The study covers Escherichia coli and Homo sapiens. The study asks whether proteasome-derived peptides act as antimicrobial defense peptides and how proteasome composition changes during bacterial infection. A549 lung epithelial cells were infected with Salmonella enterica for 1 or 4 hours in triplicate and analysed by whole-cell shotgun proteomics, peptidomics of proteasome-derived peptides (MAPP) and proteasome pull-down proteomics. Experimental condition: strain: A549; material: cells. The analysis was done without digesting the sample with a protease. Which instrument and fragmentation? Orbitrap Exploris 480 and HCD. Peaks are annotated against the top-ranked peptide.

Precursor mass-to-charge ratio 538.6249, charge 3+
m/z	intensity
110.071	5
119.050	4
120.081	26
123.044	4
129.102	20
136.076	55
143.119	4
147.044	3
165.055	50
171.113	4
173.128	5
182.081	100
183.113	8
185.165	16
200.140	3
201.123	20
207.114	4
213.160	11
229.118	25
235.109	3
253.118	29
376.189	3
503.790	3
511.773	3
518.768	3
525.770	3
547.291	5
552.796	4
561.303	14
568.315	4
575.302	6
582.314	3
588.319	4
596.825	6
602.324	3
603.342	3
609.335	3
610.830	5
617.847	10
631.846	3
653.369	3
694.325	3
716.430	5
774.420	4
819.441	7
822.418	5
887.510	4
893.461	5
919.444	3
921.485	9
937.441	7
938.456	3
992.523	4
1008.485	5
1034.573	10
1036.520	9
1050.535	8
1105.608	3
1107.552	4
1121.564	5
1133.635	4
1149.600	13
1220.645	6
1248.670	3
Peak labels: y1 +Y = 182.08, y2 +A = 253.12, b2 +LD = 229.12, b3 +F = 376.19, b6 +CKS = 694.33, b7 +K = 822.42, b8 +D = 937.44, b9 +I = 1050.54, b9^2 = 525.77, b10 +V = 1149.60, b10^2 = 575.30, b11^2 +L = 631.85, y2-H2O = 235.11, b8-H2O = 919.44, a2 = 201.12, int(VA-CO) = 143.12, int(VA) = 171.11, int(IV-CO) = 185.17, int(IV) = 213.16, immonium F = 120.08, immonium Y = 136.08
Peptide candidates:
1. LDFCKSKDIVLVAY (0.99)
PTMs: none; Mass error: -0.4 ppm; Order not fixed by the main ion series: L1-D2, C4-S6